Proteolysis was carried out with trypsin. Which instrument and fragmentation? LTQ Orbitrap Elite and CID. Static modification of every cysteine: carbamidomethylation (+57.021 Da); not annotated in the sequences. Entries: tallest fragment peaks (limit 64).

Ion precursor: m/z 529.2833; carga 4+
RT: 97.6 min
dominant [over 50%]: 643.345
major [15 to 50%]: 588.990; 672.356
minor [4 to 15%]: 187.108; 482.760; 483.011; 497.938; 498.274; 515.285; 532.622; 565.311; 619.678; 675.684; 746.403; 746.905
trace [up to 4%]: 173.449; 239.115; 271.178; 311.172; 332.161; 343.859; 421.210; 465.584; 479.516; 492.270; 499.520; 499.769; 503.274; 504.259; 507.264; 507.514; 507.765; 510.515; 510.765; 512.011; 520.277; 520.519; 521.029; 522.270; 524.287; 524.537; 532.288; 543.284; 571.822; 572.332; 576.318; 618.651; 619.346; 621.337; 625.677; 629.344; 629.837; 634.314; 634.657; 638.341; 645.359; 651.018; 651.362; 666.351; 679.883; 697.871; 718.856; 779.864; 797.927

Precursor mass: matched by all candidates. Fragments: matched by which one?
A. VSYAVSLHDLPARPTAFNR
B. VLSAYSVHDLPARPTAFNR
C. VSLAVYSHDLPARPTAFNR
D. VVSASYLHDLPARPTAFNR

The answer is A, VSYAVSLHDLPARPTAFNR. Per candidate, the matched b and y ions number 18 for A, 10 for B, 11 for C and 10 for D.

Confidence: secure, 99%
Assigned peaks: 507.264 y4, 515.285 y9 2+, 343.859 y9 3+, 571.822 y10 2+, 629.344 y11 2+, 697.871 y12 2+, 465.584 y12 3+, 503.274 y13 3+, 797.927 y14 2+, 532.288 y14 3+, 565.311 y15 3+, 588.990 y16 3+, 643.345 y17 3+, 482.760 y17 4+, 672.356 y18 3+, 187.108 b2, 421.210 b4, 520.277 b5, 543.284 b10 2+, 332.161 b3-H2O, 483.011 y17 4+ iso1, 532.622 y14 3+ iso1